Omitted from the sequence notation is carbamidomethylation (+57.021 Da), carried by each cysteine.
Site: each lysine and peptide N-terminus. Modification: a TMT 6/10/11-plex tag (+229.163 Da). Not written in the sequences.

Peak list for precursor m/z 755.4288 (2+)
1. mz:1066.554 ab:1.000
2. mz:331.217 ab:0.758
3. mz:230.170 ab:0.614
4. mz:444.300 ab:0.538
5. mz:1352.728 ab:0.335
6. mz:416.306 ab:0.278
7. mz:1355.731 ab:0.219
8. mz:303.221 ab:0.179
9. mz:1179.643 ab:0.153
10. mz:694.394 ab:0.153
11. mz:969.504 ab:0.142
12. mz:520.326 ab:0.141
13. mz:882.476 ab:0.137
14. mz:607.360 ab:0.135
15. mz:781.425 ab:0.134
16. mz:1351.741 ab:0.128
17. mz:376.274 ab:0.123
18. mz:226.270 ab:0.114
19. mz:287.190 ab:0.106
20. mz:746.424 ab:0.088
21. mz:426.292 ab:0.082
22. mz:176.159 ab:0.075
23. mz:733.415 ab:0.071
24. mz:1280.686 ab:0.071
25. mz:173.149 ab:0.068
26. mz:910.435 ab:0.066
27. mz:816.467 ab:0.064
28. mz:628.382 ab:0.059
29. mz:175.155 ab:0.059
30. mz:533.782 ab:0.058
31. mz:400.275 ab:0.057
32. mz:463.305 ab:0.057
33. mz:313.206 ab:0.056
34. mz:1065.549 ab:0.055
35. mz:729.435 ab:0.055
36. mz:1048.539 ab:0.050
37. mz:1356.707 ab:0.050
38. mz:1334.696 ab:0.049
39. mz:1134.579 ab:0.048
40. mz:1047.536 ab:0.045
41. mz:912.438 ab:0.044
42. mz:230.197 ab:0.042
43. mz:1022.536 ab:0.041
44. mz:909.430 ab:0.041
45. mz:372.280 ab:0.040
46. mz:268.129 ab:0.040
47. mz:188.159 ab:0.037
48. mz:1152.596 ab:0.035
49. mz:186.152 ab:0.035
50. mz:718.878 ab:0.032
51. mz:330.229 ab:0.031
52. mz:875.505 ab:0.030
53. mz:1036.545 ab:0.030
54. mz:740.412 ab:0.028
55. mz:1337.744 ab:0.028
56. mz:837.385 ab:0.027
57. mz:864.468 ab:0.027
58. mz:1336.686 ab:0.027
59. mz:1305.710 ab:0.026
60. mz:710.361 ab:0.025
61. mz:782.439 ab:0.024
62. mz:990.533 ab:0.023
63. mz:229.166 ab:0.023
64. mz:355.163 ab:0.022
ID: TLPSTSSSGSK
Conf.: high
Modified residues: only the fixed ones; Elemental formula: C58[13C]8H114N14[15N]2O23; Theoretical neutral mass: 1508.8452 Da; Error: -1.4 ppm; Bonds covered: 10 of 10; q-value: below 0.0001; Order not shown by the fragments: none
Labelled peaks: 230.170: whole tag; 303.221: a1; 331.217: b1; 376.274: y1; 416.306: a2; 426.292: b2-18; 444.300: b2; 463.305: y2; 520.326: y3; 533.782: y9^2; 607.360: y4; 628.382: b4; 694.394: y5; 729.435: b5; 746.424: parent-18^2; 781.425: y6; 816.467: b6; 864.468: y7-18; 882.476: y7; 969.504: y8; 990.533: b8; 1047.536: b9; 1048.539: y9-18; 1066.554: y9; 1134.579: b10; 1179.643: y10

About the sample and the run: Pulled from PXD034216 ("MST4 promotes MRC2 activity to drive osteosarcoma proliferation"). The specimen is from Homo sapiens. Sample conditions: strain: SaOS-2; material: osteosarcoma cells; tmt mix: MST4 overexpression and empty vector control, three replicates each. Proteins were digested with trypsin. The instrument in this experiment was Orbitrap Fusion; ions were fragmented by HCD.